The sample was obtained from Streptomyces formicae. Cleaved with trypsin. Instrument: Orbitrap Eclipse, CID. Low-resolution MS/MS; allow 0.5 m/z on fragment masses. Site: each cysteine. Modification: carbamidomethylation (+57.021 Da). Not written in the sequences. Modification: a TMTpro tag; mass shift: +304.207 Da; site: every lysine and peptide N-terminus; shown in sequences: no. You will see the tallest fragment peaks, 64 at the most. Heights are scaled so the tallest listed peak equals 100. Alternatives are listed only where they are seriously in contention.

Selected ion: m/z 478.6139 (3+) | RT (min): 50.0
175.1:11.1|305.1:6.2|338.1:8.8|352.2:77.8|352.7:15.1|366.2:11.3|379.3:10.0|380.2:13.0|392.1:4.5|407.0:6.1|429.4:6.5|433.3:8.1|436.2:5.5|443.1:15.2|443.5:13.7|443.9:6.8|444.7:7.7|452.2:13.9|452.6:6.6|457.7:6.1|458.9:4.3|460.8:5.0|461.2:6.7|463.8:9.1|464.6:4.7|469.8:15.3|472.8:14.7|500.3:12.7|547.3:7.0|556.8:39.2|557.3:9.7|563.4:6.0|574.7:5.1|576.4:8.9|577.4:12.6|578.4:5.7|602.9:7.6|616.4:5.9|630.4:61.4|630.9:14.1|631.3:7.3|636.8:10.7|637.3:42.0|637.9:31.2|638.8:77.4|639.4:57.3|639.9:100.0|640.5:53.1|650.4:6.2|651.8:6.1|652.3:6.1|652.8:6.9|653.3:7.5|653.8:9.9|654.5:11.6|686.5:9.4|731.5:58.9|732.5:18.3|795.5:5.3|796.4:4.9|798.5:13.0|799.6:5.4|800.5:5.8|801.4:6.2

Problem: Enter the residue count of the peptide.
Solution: 10 residues.

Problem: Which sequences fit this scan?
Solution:
1) QGGRPAQLFR (confidence 0.99)

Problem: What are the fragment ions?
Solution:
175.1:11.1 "y1"|305.1:6.2 "?"|338.1:8.8 "?"|352.2:77.8 "b4++"|352.7:15.1 "?"|366.2:11.3 "y6++"|379.3:10.0 "?"|380.2:13.0 "?"|392.1:4.5 "?"|407.0:6.1 "?"|429.4:6.5 "?"|433.3:8.1 "b1"|436.2:5.5 "?"|443.1:15.2 "?"|443.5:13.7 "?"|443.9:6.8 "?"|444.7:7.7 "?"|452.2:13.9 "?"|452.6:6.6 "?"|457.7:6.1 "?"|458.9:4.3 "?"|460.8:5.0 "?"|461.2:6.7 "?"|463.8:9.1 "?"|464.6:4.7 "?"|469.8:15.3 "?"|472.8:14.7 "?"|500.3:12.7 "b7++"|547.3:7.0 "b3"|556.8:39.2 "b8++"|557.3:9.7 "?"|563.4:6.0 "y4"|574.7:5.1 "?"|576.4:8.9 "?"|577.4:12.6 "?"|578.4:5.7 "?"|602.9:7.6 "?"|616.4:5.9 "?"|630.4:61.4 "b9++"|630.9:14.1 "?"|631.3:7.3 "?"|636.8:10.7 "?"|637.3:42.0 "?"|637.9:31.2 "?"|638.8:77.4 "?"|639.4:57.3 "?"|639.9:100.0 "?"|640.5:53.1 "?"|650.4:6.2 "?"|651.8:6.1 "?"|652.3:6.1 "?"|652.8:6.9 "?"|653.3:7.5 "?"|653.8:9.9 "?"|654.5:11.6 "?"|686.5:9.4 "b4-NH3"|731.5:58.9 "y6"|732.5:18.3 "y6 iso1"|795.5:5.3 "?"|796.4:4.9 "?"|798.5:13.0 "?"|799.6:5.4 "?"|800.5:5.8 "b5"|801.4:6.2 "?"

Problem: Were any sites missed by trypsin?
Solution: No missed cleavages.